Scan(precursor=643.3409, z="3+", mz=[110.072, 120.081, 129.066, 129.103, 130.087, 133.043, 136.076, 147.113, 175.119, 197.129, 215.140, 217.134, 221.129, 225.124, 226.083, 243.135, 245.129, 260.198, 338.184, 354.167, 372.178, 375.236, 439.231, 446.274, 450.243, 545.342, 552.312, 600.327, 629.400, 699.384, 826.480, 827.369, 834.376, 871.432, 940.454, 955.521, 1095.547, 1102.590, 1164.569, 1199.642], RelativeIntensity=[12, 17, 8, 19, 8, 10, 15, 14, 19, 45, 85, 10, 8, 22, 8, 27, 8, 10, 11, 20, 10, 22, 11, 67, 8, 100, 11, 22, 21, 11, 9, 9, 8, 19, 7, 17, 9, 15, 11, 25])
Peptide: unidentified
Observed mass: 1927.001 Da

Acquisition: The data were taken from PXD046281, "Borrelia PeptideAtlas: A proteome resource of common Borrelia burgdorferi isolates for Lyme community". The sample originates from Borreliella burgdorferi. Conditions of this sample: run type: fraction series; strain: B31-5A4; extract: total proteome, high pH reversed-phase fractionation; fraction: fraction 14.